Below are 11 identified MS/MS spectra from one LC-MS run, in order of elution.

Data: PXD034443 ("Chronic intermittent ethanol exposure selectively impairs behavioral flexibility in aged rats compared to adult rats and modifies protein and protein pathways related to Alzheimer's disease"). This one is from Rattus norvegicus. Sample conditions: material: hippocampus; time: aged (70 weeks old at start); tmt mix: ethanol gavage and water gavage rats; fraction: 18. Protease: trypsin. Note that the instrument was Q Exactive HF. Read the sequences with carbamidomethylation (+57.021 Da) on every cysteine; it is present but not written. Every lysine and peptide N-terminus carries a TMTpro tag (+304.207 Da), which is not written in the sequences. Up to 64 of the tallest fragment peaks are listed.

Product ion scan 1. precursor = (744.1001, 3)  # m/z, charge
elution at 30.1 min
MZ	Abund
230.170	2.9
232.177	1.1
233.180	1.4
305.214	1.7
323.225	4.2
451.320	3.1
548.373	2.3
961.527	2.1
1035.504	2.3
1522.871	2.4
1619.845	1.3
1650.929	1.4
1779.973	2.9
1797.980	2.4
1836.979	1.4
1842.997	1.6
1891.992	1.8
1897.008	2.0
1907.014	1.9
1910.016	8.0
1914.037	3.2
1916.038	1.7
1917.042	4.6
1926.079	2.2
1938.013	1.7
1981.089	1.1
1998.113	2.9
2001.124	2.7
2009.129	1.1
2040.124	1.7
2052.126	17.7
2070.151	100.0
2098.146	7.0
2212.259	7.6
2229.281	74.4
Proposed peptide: ERELEKEQEK
Conf.: high, 90%
Not ruled out: none close
Formula: C78[13C]21H167N19[15N]6O31; Error: -0.1 ppm; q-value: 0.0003
Fragment assignments: 305.214 -> whole tag | 451.320 -> y1 | 961.527 -> b5 | 1522.871 -> b7 | 1650.929 -> b8 | 1779.973 -> b9

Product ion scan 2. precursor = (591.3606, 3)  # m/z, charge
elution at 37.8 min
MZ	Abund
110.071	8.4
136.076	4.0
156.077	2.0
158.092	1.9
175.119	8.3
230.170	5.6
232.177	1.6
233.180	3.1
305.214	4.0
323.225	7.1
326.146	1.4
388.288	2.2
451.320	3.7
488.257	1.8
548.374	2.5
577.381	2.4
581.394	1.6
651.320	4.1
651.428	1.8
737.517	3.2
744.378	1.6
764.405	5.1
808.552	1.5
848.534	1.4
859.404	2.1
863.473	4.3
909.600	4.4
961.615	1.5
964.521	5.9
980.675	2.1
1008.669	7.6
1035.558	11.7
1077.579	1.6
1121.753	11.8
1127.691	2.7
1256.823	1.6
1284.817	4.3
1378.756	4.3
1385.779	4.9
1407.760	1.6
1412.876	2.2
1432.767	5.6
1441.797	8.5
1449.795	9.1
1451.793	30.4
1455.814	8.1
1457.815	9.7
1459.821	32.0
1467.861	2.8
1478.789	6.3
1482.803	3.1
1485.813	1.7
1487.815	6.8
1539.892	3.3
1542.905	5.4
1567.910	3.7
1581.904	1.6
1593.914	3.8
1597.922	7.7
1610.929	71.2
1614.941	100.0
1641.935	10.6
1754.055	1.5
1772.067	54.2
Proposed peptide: KATVLYQGQR
Conf.: very high, 99%
Not ruled out: none close
Formula: C67[13C]14H136N18[15N]4O21; Error: -0.1 ppm; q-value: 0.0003
Fragment assignments: 136.076 -> immonium Y | 158.092 -> y1-NH3 | 175.119 -> y1 | 305.214 -> whole tag | 488.257 -> y4 | 651.320 -> y5 | 737.517 -> b1 | 764.405 -> y6 | 808.552 -> b2 | 863.473 -> y7 | 909.600 -> b3 | 964.521 -> y8 | 980.675 -> a4 | 1008.669 -> b4 | 1035.558 -> y9 | 1121.753 -> b5 | 1256.823 -> a6 | 1284.817 -> b6 | 1412.876 -> b7 | 1772.067 -> precursor

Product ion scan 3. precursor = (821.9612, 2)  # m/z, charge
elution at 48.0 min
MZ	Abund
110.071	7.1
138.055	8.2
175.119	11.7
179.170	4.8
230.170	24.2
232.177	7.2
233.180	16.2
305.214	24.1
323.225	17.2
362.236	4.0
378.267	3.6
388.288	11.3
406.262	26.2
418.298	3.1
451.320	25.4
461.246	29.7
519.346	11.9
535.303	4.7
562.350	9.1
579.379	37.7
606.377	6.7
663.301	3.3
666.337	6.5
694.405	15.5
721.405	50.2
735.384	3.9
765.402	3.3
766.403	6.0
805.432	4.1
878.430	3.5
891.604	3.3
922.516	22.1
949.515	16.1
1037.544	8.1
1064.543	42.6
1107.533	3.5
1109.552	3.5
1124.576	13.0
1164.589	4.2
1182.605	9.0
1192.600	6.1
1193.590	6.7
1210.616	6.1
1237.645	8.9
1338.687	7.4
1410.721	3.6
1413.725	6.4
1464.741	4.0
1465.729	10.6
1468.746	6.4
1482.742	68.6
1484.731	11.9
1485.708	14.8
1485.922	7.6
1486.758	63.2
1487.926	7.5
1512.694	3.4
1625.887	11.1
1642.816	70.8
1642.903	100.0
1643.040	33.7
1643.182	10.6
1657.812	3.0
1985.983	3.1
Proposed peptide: TLSDVEDQK
Conf.: very high, 99%
Not ruled out: none close
Formula: C58[13C]14H121N13[15N]4O25; Error: +0.5 ppm; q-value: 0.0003
Fragment assignments: 305.214 -> whole tag | 378.267 -> a1 | 406.262 -> b1 | 451.320 -> y1 | 519.346 -> b2 | 562.350 -> y2-NH3 | 579.379 -> y2 | 606.377 -> b3 | 694.405 -> y3 | 721.405 -> b4 | 805.432 -> y4-H2O | 922.516 -> y5 | 949.515 -> b6 | 1037.544 -> y6 | 1064.543 -> b7 | 1124.576 -> y7 | 1192.600 -> b8

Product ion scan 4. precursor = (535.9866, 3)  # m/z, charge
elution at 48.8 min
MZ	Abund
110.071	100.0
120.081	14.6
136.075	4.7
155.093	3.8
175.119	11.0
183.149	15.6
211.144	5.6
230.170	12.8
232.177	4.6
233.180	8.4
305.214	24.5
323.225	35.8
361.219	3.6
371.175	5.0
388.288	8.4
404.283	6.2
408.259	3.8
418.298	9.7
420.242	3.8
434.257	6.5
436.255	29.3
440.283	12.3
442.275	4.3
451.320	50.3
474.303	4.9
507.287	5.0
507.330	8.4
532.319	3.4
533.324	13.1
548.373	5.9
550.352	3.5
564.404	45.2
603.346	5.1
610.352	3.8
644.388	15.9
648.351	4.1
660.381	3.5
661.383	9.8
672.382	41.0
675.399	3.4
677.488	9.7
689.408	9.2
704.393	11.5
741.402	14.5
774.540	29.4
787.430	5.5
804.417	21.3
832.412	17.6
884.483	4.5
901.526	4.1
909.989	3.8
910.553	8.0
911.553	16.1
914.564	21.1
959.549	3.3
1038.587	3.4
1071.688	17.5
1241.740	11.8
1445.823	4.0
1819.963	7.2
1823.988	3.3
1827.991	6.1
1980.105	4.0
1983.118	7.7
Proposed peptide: MVHCPILK
Conf.: very high, 99%
Not ruled out: none close
Formula: C60[13C]14H126N14[15N]4O16S2; Error: -0.7 ppm; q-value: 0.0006
Fragment assignments: 110.071 -> immonium H | 183.149 -> internal PI-CO | 211.144 -> internal PI | 305.214 -> whole tag | 371.175 -> internal CPI | 408.259 -> a1 | 436.255 -> b1 | 451.320 -> y1 | 507.330 -> a2 | 564.404 -> y2 | 644.388 -> a3 | 672.382 -> b3 | 677.488 -> y3 | 774.540 -> y4 | 804.417 -> a4 | 832.412 -> b4

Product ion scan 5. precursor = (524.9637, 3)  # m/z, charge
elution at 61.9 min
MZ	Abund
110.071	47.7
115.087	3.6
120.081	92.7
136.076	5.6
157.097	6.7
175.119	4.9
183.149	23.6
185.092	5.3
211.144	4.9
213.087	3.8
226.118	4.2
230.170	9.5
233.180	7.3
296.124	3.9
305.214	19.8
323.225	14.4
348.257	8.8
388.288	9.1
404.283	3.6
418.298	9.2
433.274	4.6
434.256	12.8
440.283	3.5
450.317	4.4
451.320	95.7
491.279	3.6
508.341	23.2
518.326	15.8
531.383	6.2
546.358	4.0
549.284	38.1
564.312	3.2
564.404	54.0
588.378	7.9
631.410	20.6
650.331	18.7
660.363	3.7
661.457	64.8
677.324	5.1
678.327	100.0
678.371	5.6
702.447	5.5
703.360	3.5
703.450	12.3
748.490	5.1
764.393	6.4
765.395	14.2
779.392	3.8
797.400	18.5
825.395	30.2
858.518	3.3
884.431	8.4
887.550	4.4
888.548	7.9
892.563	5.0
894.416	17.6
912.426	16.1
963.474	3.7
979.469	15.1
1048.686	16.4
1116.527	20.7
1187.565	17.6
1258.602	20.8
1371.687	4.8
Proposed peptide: EDEFSPLK
Conf.: very high, 99%
Not ruled out: none close
Formula: C59[13C]14H115N11[15N]4O22; Error: +0.0 ppm; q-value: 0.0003
Fragment assignments: 120.081 -> immonium F | 157.097 -> internal SP-CO | 183.149 -> internal PL-CO | 185.092 -> internal SP | 211.144 -> internal PL | 305.214 -> whole tag | 434.256 -> b1 | 451.320 -> y1 | 549.284 -> b2 | 564.404 -> y2 | 650.331 -> a3 | 661.457 -> y3 | 678.327 -> b3 | 748.490 -> y4 | 797.400 -> a4 | 825.395 -> b4 | 884.431 -> a5 | 894.416 -> b5-H2O | 912.426 -> b5

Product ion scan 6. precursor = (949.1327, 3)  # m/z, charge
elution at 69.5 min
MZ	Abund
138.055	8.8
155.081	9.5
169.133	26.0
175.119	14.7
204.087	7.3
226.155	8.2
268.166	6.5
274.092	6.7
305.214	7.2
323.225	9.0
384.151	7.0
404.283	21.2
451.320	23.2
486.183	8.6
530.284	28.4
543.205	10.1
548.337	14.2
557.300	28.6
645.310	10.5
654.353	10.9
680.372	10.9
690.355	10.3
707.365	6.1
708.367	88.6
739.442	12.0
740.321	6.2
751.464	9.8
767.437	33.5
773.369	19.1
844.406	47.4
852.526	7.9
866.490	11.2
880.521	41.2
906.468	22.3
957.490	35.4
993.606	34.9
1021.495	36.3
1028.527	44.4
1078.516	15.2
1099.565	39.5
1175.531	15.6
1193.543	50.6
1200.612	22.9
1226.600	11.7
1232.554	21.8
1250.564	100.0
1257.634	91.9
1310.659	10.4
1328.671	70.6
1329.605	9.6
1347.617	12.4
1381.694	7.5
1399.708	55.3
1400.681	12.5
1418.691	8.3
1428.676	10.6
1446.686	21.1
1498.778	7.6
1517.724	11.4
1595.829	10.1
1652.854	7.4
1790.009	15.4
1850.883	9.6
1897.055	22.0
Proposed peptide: VGSCPTDGDGPVAAGTAALAQDAFHR
Conf.: very high, 99%
Not ruled out: none close
Formula: C114[13C]7H190N34[15N]2O41S; Error: -0.8 ppm; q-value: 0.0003
Fragment assignments: 155.081 -> internal GP | 175.119 -> y1 | 268.166 -> internal PVA | 305.214 -> whole tag | 404.283 -> b1 | 486.183 -> internal PTDGD | 530.284 -> y4 | 543.205 -> internal PTDGDG | 548.337 -> b3 | 645.310 -> y5 | 680.372 -> a4 | 690.355 -> b4-H2O | 708.367 -> b4 | 773.369 -> y6 | 844.406 -> y7 | 906.468 -> b6 | 957.490 -> y8 | 1021.495 -> b7 | 1028.527 -> y9 | 1078.516 -> b8 | 1099.565 -> y10 | 1175.531 -> b9-H2O | 1193.543 -> b9 | 1200.612 -> y11 | 1232.554 -> b10-H2O | 1250.564 -> b10 | 1257.634 -> y12 | 1310.659 -> y13-H2O | 1328.671 -> y13 | 1329.605 -> b11-H2O | 1347.617 -> b11 | 1381.694 -> y14-H2O | 1399.708 -> y14 | 1418.691 -> a12 | 1428.676 -> b12-H2O | 1446.686 -> b12 | 1498.778 -> y15 | 1517.724 -> b13 | 1595.829 -> y16 | 1652.854 -> y17

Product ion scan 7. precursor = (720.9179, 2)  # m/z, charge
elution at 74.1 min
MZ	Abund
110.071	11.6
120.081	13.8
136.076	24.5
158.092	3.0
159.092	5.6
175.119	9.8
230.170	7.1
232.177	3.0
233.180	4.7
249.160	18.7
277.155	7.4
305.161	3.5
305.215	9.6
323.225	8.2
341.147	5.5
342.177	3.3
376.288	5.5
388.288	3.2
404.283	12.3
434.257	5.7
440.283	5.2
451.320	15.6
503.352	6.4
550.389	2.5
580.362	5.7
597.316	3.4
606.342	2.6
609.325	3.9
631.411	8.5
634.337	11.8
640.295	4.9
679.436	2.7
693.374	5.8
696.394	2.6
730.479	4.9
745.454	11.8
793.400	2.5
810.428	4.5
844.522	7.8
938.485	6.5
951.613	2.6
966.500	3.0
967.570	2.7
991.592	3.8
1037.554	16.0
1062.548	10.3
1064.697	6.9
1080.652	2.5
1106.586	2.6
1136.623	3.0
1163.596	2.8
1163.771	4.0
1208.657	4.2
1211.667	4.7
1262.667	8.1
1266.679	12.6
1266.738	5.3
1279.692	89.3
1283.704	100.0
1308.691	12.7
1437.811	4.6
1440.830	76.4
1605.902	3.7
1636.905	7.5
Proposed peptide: VVQNVFQFR
Conf.: very high, 99%
Not ruled out: none close
Formula: C61[13C]7H106N16[15N]2O16; Error: +0.2 ppm; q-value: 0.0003
Fragment assignments: 120.081 -> immonium F | 158.092 -> y1-NH3 | 175.119 -> y1 | 305.161 -> y2-NH3 | 305.215 -> whole tag | 376.288 -> a1 | 404.283 -> b1 | 503.352 -> b2 | 597.316 -> y4 | 631.411 -> b3 | 745.454 -> b4 | 793.400 -> y6-NH3 | 810.428 -> y6 | 844.522 -> b5 | 938.485 -> y7 | 991.592 -> b6 | 1037.554 -> y8 | 1440.830 -> precursor

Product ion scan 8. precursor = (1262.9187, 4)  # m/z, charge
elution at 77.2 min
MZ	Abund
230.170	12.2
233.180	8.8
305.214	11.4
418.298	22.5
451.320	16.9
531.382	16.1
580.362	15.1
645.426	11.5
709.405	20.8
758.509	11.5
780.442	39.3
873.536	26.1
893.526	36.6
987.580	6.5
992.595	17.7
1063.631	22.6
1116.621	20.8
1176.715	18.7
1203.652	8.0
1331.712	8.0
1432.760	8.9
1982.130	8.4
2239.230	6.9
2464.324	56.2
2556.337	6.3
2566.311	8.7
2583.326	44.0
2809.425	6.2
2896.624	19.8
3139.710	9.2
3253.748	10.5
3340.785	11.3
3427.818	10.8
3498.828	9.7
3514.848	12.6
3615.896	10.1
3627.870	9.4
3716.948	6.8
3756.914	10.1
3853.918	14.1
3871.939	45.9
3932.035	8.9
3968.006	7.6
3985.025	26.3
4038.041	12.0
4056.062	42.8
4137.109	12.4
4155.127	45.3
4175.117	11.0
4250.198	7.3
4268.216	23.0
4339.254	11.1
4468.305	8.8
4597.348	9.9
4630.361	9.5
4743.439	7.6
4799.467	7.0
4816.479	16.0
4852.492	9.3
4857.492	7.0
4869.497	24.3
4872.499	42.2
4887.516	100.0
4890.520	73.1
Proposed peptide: IINLDNESQTTSSSNNEKPEQEKEEDIAVLAEEK
Conf.: very high, 99%
Not ruled out: none close
Formula: C190[13C]28H359N47[15N]8O79; Error: -0.2 ppm; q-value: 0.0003
Fragment assignments: 305.214 -> whole tag | 418.298 -> b1 | 451.320 -> y1 | 531.382 -> b2 | 580.362 -> y2 | 645.426 -> b3 | 709.405 -> y3 | 758.509 -> b4 | 780.442 -> y4 | 873.536 -> b5 | 893.526 -> y5 | 987.580 -> b6 | 992.595 -> y6 | 1063.631 -> y7 | 1116.621 -> b7 | 1176.715 -> y8 | 1203.652 -> b8 | 1331.712 -> b9 | 1432.760 -> b10 | 1982.130 -> y12 | 2239.230 -> y14 | 2566.311 -> b18-H2O | 3498.828 -> y23-NH3 | 3968.006 -> b27-H2O

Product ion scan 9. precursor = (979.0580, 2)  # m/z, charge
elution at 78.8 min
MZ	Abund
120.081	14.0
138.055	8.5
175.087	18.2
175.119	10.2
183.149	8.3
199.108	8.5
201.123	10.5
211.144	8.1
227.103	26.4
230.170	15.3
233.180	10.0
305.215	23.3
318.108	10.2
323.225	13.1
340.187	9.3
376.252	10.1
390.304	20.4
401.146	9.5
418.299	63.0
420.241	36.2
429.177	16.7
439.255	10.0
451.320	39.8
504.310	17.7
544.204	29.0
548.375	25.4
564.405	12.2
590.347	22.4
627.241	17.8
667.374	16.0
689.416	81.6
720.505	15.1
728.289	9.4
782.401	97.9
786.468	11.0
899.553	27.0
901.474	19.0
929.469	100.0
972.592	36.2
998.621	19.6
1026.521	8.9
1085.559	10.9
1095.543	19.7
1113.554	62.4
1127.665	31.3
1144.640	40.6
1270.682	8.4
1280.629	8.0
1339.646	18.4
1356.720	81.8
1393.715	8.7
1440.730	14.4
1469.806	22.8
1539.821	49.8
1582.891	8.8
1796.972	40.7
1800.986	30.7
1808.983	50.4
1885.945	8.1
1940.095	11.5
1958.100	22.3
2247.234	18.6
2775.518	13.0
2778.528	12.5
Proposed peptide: LPTASTCMNLLK
Conf.: high, 90%
Not ruled out: none close
Formula: C73[13C]14H151N17[15N]4O24S2; Error: -1.0 ppm; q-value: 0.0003
Fragment assignments: 305.215 -> whole tag | 390.304 -> a1 | 418.299 -> b1 | 451.320 -> y1 | 564.405 -> y2 | 1270.682 -> y8 | 1280.629 -> b9 | 1393.715 -> b10 | 1539.821 -> y11

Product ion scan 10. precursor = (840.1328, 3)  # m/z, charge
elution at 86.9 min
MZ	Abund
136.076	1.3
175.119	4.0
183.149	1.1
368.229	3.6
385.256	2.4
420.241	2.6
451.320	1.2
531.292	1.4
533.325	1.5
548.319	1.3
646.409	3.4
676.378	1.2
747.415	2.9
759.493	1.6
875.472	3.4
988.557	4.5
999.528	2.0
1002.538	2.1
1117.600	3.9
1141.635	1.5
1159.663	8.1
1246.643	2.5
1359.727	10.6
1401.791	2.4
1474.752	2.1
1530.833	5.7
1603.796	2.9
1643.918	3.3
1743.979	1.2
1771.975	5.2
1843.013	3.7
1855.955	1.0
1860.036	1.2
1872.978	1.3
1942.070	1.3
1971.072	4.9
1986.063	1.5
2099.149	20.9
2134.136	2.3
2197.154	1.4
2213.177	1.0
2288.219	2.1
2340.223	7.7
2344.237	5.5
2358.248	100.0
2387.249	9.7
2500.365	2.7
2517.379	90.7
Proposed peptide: DIILREDLEELQAQYPIR
Conf.: very high, 99%
Not ruled out: none close
Formula: C106[13C]7H185N27[15N]2O35; Error: +0.1 ppm; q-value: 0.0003
Fragment assignments: 136.076 -> immonium Y | 175.119 -> y1 | 368.229 -> y3-NH3 | 385.256 -> y3 | 420.241 -> b1 | 531.292 -> y4-NH3 | 533.325 -> b2 | 548.319 -> y4 | 646.409 -> b3 | 676.378 -> y5 | 747.415 -> y6 | 759.493 -> b4 | 875.472 -> y7 | 988.557 -> y8 | 1117.600 -> y9 | 1159.663 -> b7 | 1246.643 -> y10 | 1359.727 -> y11 | 1401.791 -> b9 | 1474.752 -> y12 | 1530.833 -> b10 | 1603.796 -> y13 | 1643.918 -> b11 | 1743.979 -> a12 | 1771.975 -> b12 | 1843.013 -> b13 | 1855.955 -> y15-NH3 | 1872.978 -> y15 | 1971.072 -> b14 | 1986.063 -> y16 | 2099.149 -> y17 | 2134.136 -> b15 | 2213.177 -> b16-H2O

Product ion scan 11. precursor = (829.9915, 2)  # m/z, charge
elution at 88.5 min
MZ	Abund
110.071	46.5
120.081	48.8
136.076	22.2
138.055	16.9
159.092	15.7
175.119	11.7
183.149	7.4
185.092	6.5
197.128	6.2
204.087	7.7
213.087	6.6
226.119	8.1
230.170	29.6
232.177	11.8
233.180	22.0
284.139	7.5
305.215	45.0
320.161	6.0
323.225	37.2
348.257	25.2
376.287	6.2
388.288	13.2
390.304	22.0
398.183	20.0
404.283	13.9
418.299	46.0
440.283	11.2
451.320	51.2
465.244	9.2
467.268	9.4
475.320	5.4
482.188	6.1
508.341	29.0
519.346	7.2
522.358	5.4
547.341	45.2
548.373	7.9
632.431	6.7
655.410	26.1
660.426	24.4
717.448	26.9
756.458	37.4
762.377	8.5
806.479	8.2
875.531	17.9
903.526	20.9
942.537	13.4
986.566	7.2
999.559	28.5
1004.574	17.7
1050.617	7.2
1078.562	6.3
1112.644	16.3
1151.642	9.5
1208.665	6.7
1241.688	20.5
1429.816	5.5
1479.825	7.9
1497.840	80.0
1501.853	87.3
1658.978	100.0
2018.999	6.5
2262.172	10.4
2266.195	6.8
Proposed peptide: IELGWTFGK
Conf.: very high, 99%
Not ruled out: none close
Formula: C67[13C]14H125N13[15N]4O19; Error: -0.3 ppm; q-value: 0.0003
Fragment assignments: 120.081 -> immonium F | 159.092 -> immonium W | 305.215 -> whole tag | 390.304 -> a1 | 418.299 -> b1 | 451.320 -> y1 | 508.341 -> y2 | 519.346 -> a2 | 547.341 -> b2 | 632.431 -> a3 | 655.410 -> y3 | 660.426 -> b3 | 717.448 -> b4 | 756.458 -> y4 | 875.531 -> a5 | 903.526 -> b5 | 942.537 -> y5 | 986.566 -> b6-H2O | 999.559 -> y6 | 1004.574 -> b6 | 1112.644 -> y7 | 1151.642 -> b7 | 1208.665 -> b8 | 1241.688 -> y8 | 1658.978 -> precursor